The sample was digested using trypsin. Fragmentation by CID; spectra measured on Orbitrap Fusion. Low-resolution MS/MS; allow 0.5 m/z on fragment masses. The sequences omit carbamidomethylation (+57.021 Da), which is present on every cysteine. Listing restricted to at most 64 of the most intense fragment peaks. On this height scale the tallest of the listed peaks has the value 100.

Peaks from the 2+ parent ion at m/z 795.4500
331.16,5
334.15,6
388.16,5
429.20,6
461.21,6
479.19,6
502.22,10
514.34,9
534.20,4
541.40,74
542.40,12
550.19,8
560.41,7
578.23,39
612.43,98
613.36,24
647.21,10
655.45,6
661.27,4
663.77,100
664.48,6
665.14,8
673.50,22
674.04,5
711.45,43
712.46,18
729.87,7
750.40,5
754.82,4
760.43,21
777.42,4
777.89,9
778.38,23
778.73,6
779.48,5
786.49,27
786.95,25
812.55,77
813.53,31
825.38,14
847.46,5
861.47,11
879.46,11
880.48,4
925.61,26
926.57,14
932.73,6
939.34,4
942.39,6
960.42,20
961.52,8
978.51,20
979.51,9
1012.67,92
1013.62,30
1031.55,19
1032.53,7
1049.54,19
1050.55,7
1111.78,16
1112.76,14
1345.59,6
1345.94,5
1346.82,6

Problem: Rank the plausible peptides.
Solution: LMSM[Oxidation]VSLTVAPLLAK - probable

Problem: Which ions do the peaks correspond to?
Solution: y3 at 331.16 | b4-H2O at 461.21 | b4 at 479.19 | y5 at 541.40 | y5 iso1 at 542.40 | a5 at 550.19 | b5-H2O at 560.41 | b5 at 578.23 | y6 at 612.43 | y6 iso1 at 613.36 | b6-H2O at 647.21 | y13^2 at 673.50 | y7 at 711.45 | y7 iso1 at 712.46 | y14-H2O^2 at 729.87 | a7 at 750.40 | b7-H2O at 760.43 | b7 at 778.38 | precursor-H2O^2 at 786.49 | y8 at 812.55 | y8 iso1 at 813.53 | b8-H2O at 861.47 | b8 at 879.46 | b8 iso1 at 880.48 | y9 at 925.61 | y9 iso1 at 926.57 | b9-H2O at 960.42 | b9-H2O iso1 at 961.52 | b9 at 978.51 | b9 iso1 at 979.51 | y10 at 1012.67 | y10 iso1 at 1013.62 | b10-H2O at 1031.55 | b10 at 1049.54 | b10 iso1 at 1050.55 | y11 at 1111.78 | y11 iso1 at 1112.76